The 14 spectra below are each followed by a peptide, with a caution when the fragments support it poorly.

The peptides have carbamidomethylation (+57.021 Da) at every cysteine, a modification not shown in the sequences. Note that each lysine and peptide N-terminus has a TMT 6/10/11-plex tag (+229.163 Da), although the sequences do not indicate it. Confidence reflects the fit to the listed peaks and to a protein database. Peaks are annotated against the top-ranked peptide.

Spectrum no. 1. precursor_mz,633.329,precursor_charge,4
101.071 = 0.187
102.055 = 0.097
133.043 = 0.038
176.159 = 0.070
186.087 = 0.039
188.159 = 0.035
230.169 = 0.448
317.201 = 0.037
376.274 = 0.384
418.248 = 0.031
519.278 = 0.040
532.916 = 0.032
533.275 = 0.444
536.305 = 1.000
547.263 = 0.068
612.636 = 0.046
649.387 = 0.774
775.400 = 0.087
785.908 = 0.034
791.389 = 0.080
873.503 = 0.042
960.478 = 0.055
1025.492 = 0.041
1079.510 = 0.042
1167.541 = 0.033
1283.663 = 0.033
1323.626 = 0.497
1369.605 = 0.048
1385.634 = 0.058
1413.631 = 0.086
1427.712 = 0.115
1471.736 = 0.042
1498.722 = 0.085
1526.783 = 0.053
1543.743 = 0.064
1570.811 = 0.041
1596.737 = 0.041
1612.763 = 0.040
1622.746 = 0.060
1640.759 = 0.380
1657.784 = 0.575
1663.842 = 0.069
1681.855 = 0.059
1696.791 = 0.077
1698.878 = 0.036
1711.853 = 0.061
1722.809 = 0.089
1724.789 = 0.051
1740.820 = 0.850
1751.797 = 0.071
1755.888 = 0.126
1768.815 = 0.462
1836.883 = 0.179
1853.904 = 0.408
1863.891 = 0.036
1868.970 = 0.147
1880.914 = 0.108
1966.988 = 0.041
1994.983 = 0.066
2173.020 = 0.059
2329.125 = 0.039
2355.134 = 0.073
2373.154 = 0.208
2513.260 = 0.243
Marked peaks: none made
Shortlist: unidentified

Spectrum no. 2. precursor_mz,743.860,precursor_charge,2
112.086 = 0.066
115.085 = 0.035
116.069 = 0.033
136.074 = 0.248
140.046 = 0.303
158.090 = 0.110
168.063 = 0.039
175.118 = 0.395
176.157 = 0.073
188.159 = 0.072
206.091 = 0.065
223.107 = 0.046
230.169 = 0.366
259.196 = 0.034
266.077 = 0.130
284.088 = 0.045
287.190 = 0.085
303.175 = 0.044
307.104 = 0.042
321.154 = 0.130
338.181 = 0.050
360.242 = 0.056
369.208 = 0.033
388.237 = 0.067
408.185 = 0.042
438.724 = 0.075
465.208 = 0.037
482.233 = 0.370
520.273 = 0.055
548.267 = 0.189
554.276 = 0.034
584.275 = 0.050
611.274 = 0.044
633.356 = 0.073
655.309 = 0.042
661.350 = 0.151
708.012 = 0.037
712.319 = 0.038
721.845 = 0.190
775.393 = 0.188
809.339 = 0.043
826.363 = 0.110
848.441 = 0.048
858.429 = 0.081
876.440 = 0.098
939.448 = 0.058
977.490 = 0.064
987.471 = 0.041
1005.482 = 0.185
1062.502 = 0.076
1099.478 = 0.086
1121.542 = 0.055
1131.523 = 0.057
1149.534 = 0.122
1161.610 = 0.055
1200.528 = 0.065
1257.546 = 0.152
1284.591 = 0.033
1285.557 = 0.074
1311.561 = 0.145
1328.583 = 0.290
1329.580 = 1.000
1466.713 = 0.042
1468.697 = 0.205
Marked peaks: {"immonium R-NH3": 112.086, "immonium Y": 136.074, "y1-NH3": 158.090, "y1": 175.118, "cleaved tag": 230.169, "a1": 259.196, "b1": 287.190, "y2-NH3": 321.154, "y2": 338.181, "a2": 360.242, "b2": 388.237, "y3-NH3": 408.185, "y4-NH3": 465.208, "y4": 482.233, "a3": 520.273, "b3": 548.267, "y5": 611.274, "a4": 633.356, "b4": 661.350, "y6": 712.319, "b5": 775.393, "y7-NH3": 809.339, "y7": 826.363, "a6": 848.441, "b6-H2O": 858.429, "b6": 876.440, "y8": 939.448, "a7": 977.490, "b7-H2O": 987.471, "b7": 1005.482, "b8": 1062.502, "y9": 1099.478, "a9": 1121.542, "b9-H2O": 1131.523, "b9": 1149.534, "y10": 1200.528}
Shortlist:
#1 GTCINTEGSYR (very strong)
Elemental formula: C58[13C]4H100N17[15N]O22S
Cleavages seen: 10 of 10

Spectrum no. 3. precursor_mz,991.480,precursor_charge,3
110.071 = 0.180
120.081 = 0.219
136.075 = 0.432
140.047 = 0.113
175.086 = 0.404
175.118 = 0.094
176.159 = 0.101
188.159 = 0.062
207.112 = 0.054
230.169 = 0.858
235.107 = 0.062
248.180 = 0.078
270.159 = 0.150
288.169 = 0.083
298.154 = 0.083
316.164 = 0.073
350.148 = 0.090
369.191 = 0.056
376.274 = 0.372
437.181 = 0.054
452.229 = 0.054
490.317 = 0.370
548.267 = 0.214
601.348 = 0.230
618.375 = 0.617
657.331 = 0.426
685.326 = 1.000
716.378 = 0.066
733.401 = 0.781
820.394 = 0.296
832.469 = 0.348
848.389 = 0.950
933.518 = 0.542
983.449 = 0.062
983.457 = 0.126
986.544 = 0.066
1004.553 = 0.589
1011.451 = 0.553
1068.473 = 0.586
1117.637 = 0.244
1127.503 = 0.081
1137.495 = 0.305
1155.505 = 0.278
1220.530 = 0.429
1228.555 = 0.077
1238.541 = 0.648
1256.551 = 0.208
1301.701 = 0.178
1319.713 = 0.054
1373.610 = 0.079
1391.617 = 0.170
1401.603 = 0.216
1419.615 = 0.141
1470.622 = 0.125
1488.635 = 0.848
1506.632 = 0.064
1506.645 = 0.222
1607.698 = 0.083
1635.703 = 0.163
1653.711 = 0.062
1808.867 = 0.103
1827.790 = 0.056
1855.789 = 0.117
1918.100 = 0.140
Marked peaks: {"immonium H": 110.071, "immonium F": 120.081, "immonium Y": 136.075, "internal-SF-CO": 207.112, "cleaved tag": 230.169, "internal-SF": 235.107, "internal-W[Oxidation]L-CO": 288.169, "internal-W[Oxidation]L": 316.164, "internal-FW[Oxidation]": 350.148, "y1": 376.274, "internal-SFW[Oxidation]": 437.181, "y2": 490.317, "b3": 548.267, "y3-NH3": 601.348, "y3": 618.375, "a4": 657.331, "b4": 685.326, "y4-NH3": 716.378, "y4": 733.401, "a5": 820.394, "y5": 832.469, "b5": 848.389, "y6": 933.518, "a6": 983.457, "y7-H2O": 986.544, "y7": 1004.553, "b6": 1011.451, "b7": 1068.473, "y8": 1117.637, "a8": 1127.503, "b8-H2O": 1137.495, "b8": 1155.505, "a9": 1228.555, "b9-H2O": 1238.541, "b9": 1256.551, "y9-H2O": 1301.701, "y9": 1319.713, "a10": 1391.617, "b10-H2O": 1401.603, "b10": 1419.615, "b11-H2O": 1488.635, "b11": 1506.645, "b12-H2O": 1635.703, "b12": 1653.711, "a13": 1827.790, "b13": 1855.789}
Shortlist:
#1 GTCHYYGSTYSFW[Oxidation]LATVDQNK (strong)
Elemental formula: C129[13C]8H196N30[15N]2O40S
Cleavages seen: 18 of 20

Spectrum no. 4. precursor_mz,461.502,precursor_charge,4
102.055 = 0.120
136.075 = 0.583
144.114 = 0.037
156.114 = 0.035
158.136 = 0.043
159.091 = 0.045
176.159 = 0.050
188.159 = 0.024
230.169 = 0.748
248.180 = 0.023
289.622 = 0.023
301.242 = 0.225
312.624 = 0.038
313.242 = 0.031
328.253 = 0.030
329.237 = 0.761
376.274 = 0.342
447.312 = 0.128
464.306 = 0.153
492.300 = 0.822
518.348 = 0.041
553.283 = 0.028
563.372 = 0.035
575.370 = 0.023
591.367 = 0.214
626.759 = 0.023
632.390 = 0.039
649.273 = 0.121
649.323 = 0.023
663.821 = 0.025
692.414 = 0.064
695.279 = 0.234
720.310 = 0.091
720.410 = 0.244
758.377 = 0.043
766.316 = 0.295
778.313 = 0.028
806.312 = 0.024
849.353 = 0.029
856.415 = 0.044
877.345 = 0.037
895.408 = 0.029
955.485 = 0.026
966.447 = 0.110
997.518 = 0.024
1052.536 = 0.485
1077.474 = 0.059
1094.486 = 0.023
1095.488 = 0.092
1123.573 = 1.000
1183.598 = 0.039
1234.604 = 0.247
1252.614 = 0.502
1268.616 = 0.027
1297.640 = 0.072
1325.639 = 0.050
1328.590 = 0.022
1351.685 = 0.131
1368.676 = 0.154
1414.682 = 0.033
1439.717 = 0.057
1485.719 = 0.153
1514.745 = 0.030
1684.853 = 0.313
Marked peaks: none made
Shortlist: no confident match

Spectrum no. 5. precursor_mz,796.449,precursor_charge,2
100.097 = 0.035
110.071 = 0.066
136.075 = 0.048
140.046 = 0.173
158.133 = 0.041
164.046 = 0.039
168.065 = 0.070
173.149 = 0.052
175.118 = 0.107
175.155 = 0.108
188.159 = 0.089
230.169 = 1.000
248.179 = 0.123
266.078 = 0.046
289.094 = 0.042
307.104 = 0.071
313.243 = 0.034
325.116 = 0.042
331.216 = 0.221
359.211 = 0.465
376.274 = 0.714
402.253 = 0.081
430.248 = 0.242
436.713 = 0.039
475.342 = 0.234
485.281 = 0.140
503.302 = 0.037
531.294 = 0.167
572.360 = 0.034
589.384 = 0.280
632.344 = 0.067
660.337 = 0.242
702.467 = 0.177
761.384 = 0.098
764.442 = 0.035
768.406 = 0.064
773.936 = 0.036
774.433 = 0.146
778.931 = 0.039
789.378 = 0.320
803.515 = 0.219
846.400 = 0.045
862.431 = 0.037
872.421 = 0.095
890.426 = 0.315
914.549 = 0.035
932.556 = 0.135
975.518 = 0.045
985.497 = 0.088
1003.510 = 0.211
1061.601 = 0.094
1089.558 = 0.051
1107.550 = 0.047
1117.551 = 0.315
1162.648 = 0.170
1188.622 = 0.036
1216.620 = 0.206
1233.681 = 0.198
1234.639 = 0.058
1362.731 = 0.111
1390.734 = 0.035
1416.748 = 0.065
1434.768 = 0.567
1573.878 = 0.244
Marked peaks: {"cleaved tag": 230.169, "a1": 331.216, "b1": 359.211, "y1": 376.274, "a2": 402.253, "b2": 430.248, "y2": 475.342, "a3": 503.302, "b3": 531.294, "y3-NH3": 572.360, "y3": 589.384, "a4": 632.344, "b4": 660.337, "y4": 702.467, "a5": 761.384, "b5": 789.378, "y5": 803.515, "a6": 862.431, "b6-H2O": 872.421, "b6": 890.426, "y6-H2O": 914.549, "y6": 932.556, "a7": 975.518, "b7-H2O": 985.497, "b7": 1003.510, "y7": 1061.601, "a8": 1089.558, "b8": 1117.551, "y8": 1162.648, "a9": 1188.622, "b9": 1216.620, "y9": 1233.681}
Shortlist:
#1 EATEETLNVK (very strong)
Elemental formula: C63[13C]8H120N14[15N]2O24
Cleavages seen: 9 of 9

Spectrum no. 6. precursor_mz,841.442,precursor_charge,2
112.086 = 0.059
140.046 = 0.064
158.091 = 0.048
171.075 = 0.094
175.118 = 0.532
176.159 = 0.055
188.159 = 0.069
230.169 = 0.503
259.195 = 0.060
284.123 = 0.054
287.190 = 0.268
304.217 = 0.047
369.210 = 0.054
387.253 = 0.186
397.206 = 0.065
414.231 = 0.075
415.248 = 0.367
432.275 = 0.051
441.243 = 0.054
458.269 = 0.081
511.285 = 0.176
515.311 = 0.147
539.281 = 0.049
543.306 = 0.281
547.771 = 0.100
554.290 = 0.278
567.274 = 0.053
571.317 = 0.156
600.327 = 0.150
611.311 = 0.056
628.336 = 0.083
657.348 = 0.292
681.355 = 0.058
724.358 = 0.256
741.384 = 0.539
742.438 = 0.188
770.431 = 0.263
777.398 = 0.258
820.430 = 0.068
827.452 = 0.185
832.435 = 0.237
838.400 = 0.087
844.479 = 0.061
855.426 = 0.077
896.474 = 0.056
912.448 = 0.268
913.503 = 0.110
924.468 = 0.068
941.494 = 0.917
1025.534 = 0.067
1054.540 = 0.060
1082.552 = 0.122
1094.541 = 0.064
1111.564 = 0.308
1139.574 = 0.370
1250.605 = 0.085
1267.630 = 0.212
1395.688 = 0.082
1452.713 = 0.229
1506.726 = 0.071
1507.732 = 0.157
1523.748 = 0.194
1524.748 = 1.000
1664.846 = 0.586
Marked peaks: {"immonium R-NH3": 112.086, "y1-NH3": 158.091, "internal-P[Oxidation]G": 171.075, "y1": 175.118, "cleaved tag": 230.169, "a1": 259.195, "internal-P[Oxidation]GP[Oxidation]": 284.123, "b1": 287.190, "a2": 387.253, "internal-P[Oxidation]P[Oxidation]GL": 397.206, "b2": 415.248, "y4-NH3": 441.243, "y4": 458.269, "a3": 515.311, "b3": 543.306, "y5-NH3": 554.290, "internal-P[Oxidation]GP[Oxidation]P[Oxidation]GL": 567.274, "y5": 571.317, "b4": 600.327, "y6-NH3": 611.311, "y6": 628.336, "b5": 657.348, "y7-NH3": 724.358, "y7": 741.384, "a6": 742.438, "b6": 770.431, "b7": 827.452, "precursor-H2O(2+)": 832.435, "y8-NH3": 838.400, "y8": 855.426, "y9": 912.448, "a8": 913.503, "b8-NH3": 924.468, "b8": 941.494, "y10": 1025.534, "b9": 1054.540, "y11": 1082.552, "b10-NH3": 1094.541, "b10": 1111.564, "y12": 1139.574, "y13-NH3": 1250.605, "y13": 1267.630, "y14": 1395.688}
Shortlist:
#1 GQQGGIGNP[Oxidation]GP[Oxidation]P[Oxidation]GLR (moderate)

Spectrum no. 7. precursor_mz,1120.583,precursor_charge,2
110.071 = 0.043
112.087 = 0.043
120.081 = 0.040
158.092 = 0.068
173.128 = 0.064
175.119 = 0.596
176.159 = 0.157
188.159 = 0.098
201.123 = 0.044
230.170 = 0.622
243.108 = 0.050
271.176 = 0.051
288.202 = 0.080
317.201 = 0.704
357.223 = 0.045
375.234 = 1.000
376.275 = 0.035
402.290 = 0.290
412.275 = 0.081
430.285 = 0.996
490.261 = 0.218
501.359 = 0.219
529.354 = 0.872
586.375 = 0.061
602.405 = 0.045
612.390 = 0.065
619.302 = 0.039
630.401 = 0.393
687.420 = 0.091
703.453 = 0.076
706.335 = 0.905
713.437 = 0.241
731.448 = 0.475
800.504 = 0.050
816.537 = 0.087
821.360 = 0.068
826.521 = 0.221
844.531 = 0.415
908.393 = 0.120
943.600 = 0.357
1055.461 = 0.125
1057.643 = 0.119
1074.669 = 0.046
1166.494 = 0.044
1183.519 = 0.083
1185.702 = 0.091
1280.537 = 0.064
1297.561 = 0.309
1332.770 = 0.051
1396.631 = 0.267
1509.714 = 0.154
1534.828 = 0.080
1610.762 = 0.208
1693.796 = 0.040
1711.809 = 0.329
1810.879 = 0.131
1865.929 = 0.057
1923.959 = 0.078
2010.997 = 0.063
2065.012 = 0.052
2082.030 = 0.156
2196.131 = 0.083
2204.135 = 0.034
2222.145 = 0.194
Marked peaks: {"immonium R-NH3": 112.087, "immonium F": 120.081, "y1-NH3": 158.092, "internal-VT-CO": 173.128, "y1": 175.119, "internal-VT": 201.123, "cleaved tag": 230.170, "internal-NQ": 243.108, "y2-NH3": 271.176, "y2": 288.202, "b1": 317.201, "y3-H2O": 357.223, "y3": 375.234, "a2": 402.290, "b2-H2O": 412.275, "b2": 430.285, "y4": 490.261, "a3": 501.359, "b3": 529.354, "a4": 602.405, "b4-H2O": 612.390, "y5": 619.302, "b4": 630.401, "a5": 703.453, "y6": 706.335, "b5-H2O": 713.437, "b5": 731.448, "a6": 816.537, "y7": 821.360, "b6-H2O": 826.521, "b6": 844.531, "y8": 908.393, "b7": 943.600, "y9": 1055.461, "b8": 1057.643, "y10-NH3": 1166.494, "y10": 1183.519, "b9": 1185.702, "y11-NH3": 1280.537, "y11": 1297.561, "b10": 1332.770, "y12": 1396.631, "y13": 1509.714, "b12": 1534.828, "y14": 1610.762, "y15-H2O": 1693.796, "y15": 1711.809, "y16": 1810.879, "b15": 1865.929, "y17": 1923.959}
Shortlist:
#1 SLVTTLVNQFSDSEN[Deamidated]SIR (very strong)
Elemental formula: C93[13C]4H159N24[15N]O35
Cleavages seen: 17 of 17

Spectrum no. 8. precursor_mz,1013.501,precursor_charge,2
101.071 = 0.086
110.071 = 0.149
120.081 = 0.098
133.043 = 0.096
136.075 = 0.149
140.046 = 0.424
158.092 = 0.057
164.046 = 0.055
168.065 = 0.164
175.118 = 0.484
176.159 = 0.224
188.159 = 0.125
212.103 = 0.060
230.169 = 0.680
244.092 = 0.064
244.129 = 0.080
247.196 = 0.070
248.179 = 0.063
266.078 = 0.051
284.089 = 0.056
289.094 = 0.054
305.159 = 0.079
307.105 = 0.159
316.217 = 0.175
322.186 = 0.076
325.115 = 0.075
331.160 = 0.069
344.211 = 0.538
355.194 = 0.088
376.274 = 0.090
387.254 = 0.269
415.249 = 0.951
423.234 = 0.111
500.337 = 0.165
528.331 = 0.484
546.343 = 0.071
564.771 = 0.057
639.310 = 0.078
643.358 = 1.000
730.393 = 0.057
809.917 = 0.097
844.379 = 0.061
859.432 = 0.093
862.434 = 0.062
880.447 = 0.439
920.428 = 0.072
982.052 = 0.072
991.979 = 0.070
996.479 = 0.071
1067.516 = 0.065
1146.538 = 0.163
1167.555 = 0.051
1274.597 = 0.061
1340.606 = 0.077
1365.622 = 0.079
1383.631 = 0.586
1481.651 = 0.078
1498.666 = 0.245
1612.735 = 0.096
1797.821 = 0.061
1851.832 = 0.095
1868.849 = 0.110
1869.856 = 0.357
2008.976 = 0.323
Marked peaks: {"immonium Q": 101.071, "immonium F": 120.081, "y1-NH3": 158.092, "y1": 175.118, "cleaved tag": 230.169, "internal-DQ": 244.092, "y2-NH3": 305.159, "a1": 316.217, "y2": 322.186, "b1": 344.211, "a2": 387.254, "b2": 415.249, "y3": 423.234, "a3": 500.337, "b3": 528.331, "y5": 639.310, "b4": 643.358, "b5": 730.393, "b6": 859.432, "y7-H2O": 862.434, "y7": 880.447, "b9": 1146.538, "y10": 1167.555, "b10": 1274.597, "y12-H2O": 1365.622, "y12": 1383.631, "y13": 1498.666}
Shortlist:
#1 NAIN[Deamidated]SETADQLSETFR (very strong)
Elemental formula: C82[13C]4H137N22[15N]O33
Cleavages seen: 12 of 15

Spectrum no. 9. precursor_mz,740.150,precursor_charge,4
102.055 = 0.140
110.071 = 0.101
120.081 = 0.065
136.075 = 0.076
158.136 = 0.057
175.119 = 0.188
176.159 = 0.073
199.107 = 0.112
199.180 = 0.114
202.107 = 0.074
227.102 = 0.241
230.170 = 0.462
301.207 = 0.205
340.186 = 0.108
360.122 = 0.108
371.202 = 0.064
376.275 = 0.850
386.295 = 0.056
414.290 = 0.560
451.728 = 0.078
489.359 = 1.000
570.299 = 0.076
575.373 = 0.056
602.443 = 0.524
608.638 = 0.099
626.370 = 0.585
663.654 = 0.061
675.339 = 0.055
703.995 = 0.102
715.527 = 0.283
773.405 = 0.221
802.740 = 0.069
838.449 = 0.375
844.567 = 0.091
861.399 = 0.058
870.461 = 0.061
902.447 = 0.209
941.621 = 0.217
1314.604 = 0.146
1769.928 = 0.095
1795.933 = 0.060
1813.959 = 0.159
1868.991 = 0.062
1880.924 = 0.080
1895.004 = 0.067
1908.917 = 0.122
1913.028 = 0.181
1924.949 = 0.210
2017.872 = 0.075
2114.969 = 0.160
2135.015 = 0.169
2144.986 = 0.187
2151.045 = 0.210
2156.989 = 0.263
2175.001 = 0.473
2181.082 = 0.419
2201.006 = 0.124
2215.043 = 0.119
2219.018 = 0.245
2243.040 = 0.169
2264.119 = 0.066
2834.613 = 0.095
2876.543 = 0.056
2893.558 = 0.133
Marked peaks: none made
Shortlist: no peptide assigned

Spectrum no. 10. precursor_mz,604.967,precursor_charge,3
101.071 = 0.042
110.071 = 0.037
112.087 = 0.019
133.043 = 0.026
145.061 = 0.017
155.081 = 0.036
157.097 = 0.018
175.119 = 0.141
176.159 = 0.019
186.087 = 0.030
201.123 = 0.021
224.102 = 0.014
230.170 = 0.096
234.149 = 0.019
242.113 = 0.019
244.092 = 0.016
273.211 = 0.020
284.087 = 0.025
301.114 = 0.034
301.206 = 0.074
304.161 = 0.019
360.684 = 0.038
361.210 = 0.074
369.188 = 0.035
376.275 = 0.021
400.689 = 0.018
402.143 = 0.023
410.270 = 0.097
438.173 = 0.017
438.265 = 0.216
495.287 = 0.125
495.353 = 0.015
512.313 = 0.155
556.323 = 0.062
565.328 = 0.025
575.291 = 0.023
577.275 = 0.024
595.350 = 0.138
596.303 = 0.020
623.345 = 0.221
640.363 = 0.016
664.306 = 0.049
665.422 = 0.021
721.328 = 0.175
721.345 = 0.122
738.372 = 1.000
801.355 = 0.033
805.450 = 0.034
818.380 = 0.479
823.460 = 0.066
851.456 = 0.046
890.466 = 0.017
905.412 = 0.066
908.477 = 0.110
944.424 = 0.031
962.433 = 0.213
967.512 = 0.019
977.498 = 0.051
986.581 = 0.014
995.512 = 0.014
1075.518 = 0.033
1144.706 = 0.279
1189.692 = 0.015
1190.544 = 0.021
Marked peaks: {"immonium Q": 101.071, "immonium H": 110.071, "immonium R-NH3": 112.087, "immonium C(cam)": 133.043, "internal-GS": 145.061, "internal-PG": 155.081, "y1": 175.119, "internal-GQ": 186.087, "internal-GSP-H2O": 224.102, "cleaved tag": 230.170, "internal-GSP": 242.113, "internal-QD": 244.092, "a1": 273.211, "internal-GQD": 301.114, "b1": 301.206, "y2": 304.161, "b5-H2O(2+)": 360.684, "y7-H2O(2+)": 400.689, "internal-PGSC": 402.143, "a2": 410.270, "internal-HGQD": 438.173, "b2": 438.265, "b3": 495.287, "b10(2+)": 575.291, "y4": 577.275, "a4": 595.350, "b4": 623.345, "y5": 664.306, "y6": 721.328, "b5-NH3": 721.345, "b5": 738.372, "y7-NH3": 801.355, "y7": 818.380, "a6": 823.460, "b6": 851.456, "b7-H2O": 890.466, "y8": 905.412, "b7": 908.477, "y9-H2O": 944.424, "y9": 962.433, "a8": 967.512, "b8-H2O": 977.498, "b8": 995.512, "y10": 1075.518, "y11": 1190.544}
Shortlist:
#1 AHGQDLGSPGSCIQ[Deamidated]R (very strong)
Elemental formula: C71[13C]4H122N23[15N]O26S
Cleavages seen: 13 of 14

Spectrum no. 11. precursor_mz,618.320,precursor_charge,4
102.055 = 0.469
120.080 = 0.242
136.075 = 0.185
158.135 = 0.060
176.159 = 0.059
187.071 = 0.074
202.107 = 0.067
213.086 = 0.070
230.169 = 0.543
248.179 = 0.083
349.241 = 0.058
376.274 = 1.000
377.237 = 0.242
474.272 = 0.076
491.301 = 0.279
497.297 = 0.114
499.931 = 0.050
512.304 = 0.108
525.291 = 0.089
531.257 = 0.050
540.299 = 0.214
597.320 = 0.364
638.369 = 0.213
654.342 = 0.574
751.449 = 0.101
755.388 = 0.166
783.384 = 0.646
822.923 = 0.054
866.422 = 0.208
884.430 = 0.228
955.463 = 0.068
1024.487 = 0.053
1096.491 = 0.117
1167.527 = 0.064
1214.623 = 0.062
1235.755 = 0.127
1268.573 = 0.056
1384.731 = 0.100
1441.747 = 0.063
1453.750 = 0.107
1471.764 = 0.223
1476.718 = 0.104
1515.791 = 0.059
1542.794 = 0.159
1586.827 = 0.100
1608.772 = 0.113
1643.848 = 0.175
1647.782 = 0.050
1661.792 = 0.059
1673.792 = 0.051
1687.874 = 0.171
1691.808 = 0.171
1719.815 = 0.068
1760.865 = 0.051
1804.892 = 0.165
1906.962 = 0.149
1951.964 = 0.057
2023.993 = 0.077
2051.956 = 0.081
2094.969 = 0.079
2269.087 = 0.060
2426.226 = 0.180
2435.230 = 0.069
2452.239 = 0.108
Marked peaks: none made
Shortlist: unidentified

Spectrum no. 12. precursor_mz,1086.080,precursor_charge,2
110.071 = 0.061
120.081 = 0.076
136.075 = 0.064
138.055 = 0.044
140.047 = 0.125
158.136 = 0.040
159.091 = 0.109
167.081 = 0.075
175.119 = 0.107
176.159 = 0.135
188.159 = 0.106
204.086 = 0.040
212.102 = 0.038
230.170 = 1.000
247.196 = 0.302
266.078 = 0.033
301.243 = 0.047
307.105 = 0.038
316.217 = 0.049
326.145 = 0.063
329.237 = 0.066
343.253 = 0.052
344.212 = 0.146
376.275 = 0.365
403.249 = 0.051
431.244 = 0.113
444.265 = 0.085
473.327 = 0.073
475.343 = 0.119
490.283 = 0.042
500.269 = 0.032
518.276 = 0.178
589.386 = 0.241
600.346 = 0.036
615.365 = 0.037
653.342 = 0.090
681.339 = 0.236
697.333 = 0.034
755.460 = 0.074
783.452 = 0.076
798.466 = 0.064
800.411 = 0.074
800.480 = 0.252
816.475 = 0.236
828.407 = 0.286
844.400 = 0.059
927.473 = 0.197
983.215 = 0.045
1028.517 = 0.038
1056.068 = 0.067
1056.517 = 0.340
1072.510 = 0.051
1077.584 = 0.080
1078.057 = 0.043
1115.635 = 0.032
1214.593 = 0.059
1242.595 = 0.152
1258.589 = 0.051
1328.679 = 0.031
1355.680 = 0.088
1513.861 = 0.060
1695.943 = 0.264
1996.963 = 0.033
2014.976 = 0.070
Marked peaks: {"immonium F": 120.081, "immonium Y": 136.075, "immonium W": 159.091, "cleaved tag": 230.170, "a1": 316.217, "b1": 344.212, "y1": 376.275, "a2": 403.249, "b2": 431.244, "y2": 475.343, "a3": 490.283, "b3-H2O": 500.269, "b3": 518.276, "y3": 589.386, "a4": 653.342, "b4": 681.339, "a5": 800.411, "y5": 816.475, "b5": 828.407, "b6": 927.473, "a7": 1028.517, "b7": 1056.517, "y7": 1115.635, "a8": 1214.593, "b8": 1242.595, "b9": 1355.680}
Shortlist:
#1 NSSYFVEWIP[Oxidation]NNVK (moderate)

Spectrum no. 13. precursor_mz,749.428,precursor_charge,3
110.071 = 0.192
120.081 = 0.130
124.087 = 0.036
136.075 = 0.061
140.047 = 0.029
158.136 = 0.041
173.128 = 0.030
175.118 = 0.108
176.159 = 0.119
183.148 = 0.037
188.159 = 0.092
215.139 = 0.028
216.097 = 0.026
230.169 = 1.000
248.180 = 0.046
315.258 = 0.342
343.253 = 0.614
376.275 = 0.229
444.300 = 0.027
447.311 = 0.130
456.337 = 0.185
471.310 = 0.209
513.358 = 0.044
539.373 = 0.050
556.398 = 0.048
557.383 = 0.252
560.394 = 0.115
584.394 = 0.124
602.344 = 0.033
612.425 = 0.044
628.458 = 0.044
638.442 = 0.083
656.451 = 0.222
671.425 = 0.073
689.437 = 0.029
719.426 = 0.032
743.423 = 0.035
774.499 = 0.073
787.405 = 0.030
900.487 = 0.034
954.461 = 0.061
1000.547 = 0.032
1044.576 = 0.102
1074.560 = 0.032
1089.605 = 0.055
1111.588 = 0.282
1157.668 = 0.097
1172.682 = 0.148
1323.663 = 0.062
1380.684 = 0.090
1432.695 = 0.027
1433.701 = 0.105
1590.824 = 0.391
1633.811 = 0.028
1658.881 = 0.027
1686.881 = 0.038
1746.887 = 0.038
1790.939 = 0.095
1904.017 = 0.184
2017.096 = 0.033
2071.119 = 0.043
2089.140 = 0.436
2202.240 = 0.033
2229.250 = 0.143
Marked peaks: {"internal-IT": 215.139, "internal-NT": 216.097, "cleaved tag": 230.169, "a1": 315.258, "b1": 343.253, "y1": 376.275, "y2": 447.311, "b2": 456.337, "b3-H2O": 539.373, "b3": 557.383, "y3": 560.394, "a4": 628.458, "b4-H2O": 638.442, "b4": 656.451, "y4-H2O": 671.425, "y4": 689.437, "precursor-H2O(3+)": 743.423, "y13-NH3(2+)": 787.405, "y8": 1089.605, "b9": 1157.668, "y10": 1323.663, "y11": 1380.684, "y13": 1590.824, "a14": 1658.881, "b14": 1686.881, "y15": 1790.939, "y16": 1904.017}
Shortlist:
#1 IITVPLGPDANTNELAK and a sodium ion in place of a proton (+21.982 Da), position not fixed by the fragments (strong)

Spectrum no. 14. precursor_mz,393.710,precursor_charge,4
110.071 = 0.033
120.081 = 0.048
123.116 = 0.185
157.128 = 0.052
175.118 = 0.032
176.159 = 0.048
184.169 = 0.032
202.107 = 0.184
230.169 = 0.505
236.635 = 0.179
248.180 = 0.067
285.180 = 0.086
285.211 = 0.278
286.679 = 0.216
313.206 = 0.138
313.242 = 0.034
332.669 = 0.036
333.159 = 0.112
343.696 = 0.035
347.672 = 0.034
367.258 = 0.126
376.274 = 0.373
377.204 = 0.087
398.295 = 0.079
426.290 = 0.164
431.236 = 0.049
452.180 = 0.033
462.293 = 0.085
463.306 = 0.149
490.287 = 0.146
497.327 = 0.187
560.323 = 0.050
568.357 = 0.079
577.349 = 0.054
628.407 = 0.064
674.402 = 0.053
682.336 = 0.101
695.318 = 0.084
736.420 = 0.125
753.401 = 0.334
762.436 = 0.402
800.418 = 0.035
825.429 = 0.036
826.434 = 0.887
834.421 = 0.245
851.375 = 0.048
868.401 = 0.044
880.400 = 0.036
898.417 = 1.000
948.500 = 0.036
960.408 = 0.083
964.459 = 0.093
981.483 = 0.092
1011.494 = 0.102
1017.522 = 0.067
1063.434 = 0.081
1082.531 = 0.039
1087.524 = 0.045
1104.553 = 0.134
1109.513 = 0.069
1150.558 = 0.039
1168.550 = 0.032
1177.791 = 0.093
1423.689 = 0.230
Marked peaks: {"cleaved tag": 230.169, "y1": 376.274, "b1": 377.204, "b2-CH4SO": 426.290, "a2": 462.293, "y2": 463.306, "b2": 490.287, "b3-CH4SO": 497.327, "y3-NH3": 560.323, "y3": 577.349, "b4": 674.402, "b6-CH4SO": 834.421, "b6-H2O": 880.400, "b6": 898.417, "y7": 1011.494, "y8": 1082.531, "b8": 1109.513}
Shortlist:
#1 M[Oxidation]LAIADPNSK with a calcium ion in place of two protons (+37.947 Da); the site is not settled (strong)

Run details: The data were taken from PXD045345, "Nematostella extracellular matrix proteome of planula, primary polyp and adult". Origin (species): Nematostella vectensis. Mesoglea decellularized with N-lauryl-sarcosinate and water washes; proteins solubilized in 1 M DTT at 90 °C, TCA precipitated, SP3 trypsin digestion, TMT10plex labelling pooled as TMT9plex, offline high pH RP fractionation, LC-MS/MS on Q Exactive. Proteins were digested with trypsin. These spectra were measured on Q Exactive.